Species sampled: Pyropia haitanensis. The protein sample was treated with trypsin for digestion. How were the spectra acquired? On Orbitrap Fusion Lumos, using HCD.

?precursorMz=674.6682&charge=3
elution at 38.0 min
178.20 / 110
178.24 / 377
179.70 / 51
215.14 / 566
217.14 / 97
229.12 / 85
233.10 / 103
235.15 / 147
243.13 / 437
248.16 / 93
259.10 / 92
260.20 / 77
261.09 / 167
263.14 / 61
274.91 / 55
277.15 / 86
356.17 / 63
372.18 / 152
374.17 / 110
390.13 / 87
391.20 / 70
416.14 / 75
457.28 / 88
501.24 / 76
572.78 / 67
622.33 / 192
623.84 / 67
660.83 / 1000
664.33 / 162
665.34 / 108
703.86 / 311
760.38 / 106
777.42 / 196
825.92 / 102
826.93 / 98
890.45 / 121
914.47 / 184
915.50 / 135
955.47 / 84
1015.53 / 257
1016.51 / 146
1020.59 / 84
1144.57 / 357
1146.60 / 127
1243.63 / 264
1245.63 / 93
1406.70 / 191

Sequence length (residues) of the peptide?
17 amino acid residues.

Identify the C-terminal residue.
The residue is lysine (K).

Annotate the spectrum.
215.14 is a2, 243.13 is b2, 1144.57 is y10, 703.86 is y12^2, 1243.63 is y11, 1015.53 is y9, 777.42 is y7, 622.33 is y11^2, 1406.70 is y12, 914.47 is y8, 261.09 is int EM, 664.33 is y6, 372.18 is b3, 890.45 is y15^2, 760.38 is y13^2, 233.10 is int EM-28, 825.92 is y14^2, 248.16 is y2, 259.10 is int EE, 390.13 is int EEM, 277.15 is int IY, 229.12 is int VE, 572.78 is y10^2

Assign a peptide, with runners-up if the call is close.
LEEMIYVETHLNNTSTK
Confidence in the match: confident, 99%

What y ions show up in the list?
y2, y6, y7, y8, y9, y10, y11, y12, y13, y14 and y15.